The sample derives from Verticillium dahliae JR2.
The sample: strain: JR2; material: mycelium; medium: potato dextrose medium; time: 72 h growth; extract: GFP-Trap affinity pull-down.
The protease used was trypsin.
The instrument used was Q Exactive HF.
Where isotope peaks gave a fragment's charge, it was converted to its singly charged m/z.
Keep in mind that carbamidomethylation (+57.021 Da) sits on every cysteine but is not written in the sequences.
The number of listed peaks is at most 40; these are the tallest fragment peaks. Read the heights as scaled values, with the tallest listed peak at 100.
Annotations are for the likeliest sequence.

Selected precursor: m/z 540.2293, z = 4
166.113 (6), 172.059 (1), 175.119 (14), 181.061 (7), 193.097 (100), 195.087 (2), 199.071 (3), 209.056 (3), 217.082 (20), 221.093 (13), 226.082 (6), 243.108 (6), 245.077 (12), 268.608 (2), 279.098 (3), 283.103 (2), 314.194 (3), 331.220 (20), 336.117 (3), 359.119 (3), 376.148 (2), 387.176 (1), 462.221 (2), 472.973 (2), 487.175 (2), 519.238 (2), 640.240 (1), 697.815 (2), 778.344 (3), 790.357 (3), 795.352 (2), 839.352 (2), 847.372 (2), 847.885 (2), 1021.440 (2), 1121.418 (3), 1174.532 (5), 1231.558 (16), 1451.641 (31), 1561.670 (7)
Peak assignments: y2^2+ 166.113, y1 175.119, a2 193.097, GH internal 195.087, DE-CO internal 217.082, b2 221.093, NQ internal 243.108, DE internal 245.077, YD internal 279.098, y2-NH3 314.194, y2 331.220, b3 336.117, DEN internal 359.119, y7^2+ 462.221, DENQ internal 487.175, y8^2+ 519.238, y11^2+ 697.815, y6-NH3 778.344, y13^2+ 790.357, y14^2+ 847.372, b10 1121.418, y9 1174.532, y10 1231.558, y12 1451.641, y13-H2O 1561.670
Proposed peptide: GYDENQGYGHNQGYEDRR 99%
Calculated monoisotopic mass: 2156.8896 Da
Matched intensity: 88%
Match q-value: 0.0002